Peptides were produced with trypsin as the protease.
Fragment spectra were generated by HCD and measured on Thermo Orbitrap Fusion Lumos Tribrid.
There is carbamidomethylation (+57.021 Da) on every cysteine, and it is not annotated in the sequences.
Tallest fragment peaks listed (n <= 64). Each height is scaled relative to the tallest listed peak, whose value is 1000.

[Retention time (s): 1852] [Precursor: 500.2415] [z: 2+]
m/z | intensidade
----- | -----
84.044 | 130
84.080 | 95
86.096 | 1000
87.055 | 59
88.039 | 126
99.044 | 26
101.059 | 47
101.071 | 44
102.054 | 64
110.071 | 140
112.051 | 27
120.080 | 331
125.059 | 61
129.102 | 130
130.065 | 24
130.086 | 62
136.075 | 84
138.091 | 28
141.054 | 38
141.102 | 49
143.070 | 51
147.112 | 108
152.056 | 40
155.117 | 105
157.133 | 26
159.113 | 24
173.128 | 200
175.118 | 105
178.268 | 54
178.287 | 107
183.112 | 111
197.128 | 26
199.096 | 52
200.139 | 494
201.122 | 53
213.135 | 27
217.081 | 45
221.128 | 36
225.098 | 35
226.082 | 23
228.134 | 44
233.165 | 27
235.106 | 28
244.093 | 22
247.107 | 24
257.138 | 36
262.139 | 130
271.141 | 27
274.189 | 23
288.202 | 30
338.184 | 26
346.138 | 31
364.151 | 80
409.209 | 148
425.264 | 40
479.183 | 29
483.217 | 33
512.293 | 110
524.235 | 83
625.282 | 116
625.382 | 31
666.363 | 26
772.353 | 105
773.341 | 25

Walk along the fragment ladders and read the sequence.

The precursor ion at m/z 500.2415 carries charge 2+, so its neutral mass is 998.468 Da.

y series, reading in from the C-terminus, initial value water plus a proton (19.018):
y1 147.112: +128.094 = K
y2 262.139: +115.027 = D
y3 409.209: +147.070 = F
y4 524.235: +115.026 = D
y5 625.282: +101.047 = T
y6 772.353: +147.071 = F
MH+ - last y ion: 227.12 = maybe A + R, or L/I + N, or Q + V; order not shown

Sequence with mass gaps: <gap 227.12>FTDFDK.

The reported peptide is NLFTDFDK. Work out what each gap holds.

227.12: NL, 227.127 by calculation
Peptide mass: 998.471 Da (calculated).

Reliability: 99%
Fragment assignments:
84.080 → Imm-K-NH3
86.096 → Imm-L/I
87.055 → a1
88.039 → Imm-D
120.080 → Imm-F
129.102 → y1-H2O
130.086 → y1-NH3
147.112 → y1
200.139 → a2
217.081 → internal TD
228.134 → b2
262.139 → y2
346.138 → internal FTD-H2O
364.151 → internal FTD
409.209 → y3
524.235 → y4
625.282 → y5
772.353 → y6